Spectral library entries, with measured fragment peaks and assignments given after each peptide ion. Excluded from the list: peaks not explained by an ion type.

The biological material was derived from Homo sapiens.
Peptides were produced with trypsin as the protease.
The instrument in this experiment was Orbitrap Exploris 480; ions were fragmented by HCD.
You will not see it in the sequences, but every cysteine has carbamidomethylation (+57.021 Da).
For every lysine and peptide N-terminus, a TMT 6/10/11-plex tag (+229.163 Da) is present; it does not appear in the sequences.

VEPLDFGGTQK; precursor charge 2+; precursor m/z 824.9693
120.081 7 F immonium
230.170 100 whole tag
301.243 27 a1
326.171 5 int. PLD
329.238 36 b1
376.276 35 y1
430.287 18 a2
458.281 57 b2
504.335 11 y2
555.338 6 b3
605.382 6 y3
640.424 4 a4
662.405 10 y4
668.419 6 b4
719.425 18 y5
783.444 30 b5
866.493 27 y6
981.522 9 y7
1191.660 15 y9
1320.705 4 y10
Confidence in the match: confident, 99%

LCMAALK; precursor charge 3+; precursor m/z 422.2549
230.170 64 whole tag
315.258 9 a1
343.253 30 b1
376.276 100 y1
475.289 11 a2
489.359 50 y2
503.284 77 b2
560.395 36 y3
606.326 7 a3
631.434 7 y4
634.328 12 b3
705.360 8 b4
Confidence in the match: confident, 99%

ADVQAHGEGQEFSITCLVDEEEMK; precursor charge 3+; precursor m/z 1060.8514
110.071 50 H immonium
230.170 70 whole tag
262.086 14 int. TC
376.276 52 y1
416.235 46 b2
426.233 19 b6²⁺
454.744 28 b7²⁺
507.317 33 y2
515.303 21 b3
519.264 29 b8²⁺
519.765 30 b8²⁺ M+1
547.777 23 b9²⁺
611.803 43 b10²⁺
636.359 27 y3
643.363 67 b4
667.816 16 b11-NH3²⁺
676.327 60 b11²⁺
676.826 87 b11²⁺ M+1
714.395 100 b5
749.862 19 b12²⁺
765.401 22 y4
784.380 34 b13-H2O²⁺
784.871 62 b13-NH3²⁺
785.375 78 b13-NH3²⁺ M+1
823.467 17 a6
841.405 14 b14-NH3²⁺
841.904 18 y12²⁺
851.453 36 b6
852.453 36 b6 M+1
894.451 32 y5
1009.475 46 y6
1010.475 49 y6 M+1
1037.532 17 b8
1108.542 23 y7
1222.609 20 b10
Confidence in the match: probable, 90%

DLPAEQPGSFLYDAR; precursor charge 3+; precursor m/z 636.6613
120.081 61 F immonium
136.076 16 Y immonium
155.081 16 int. PG
175.120 23 y1
230.170 100 whole tag
242.112 10 int. PGS
246.156 64 y2
345.198 25 b1
430.285 21 a2
458.282 80 b2
555.334 12 b3
598.376 11 a4
626.368 69 b4
755.419 44 b5
871.424 13 y7
883.472 14 b6
928.454 16 y8
1025.513 52 y9
Confidence in the match: confident, 99%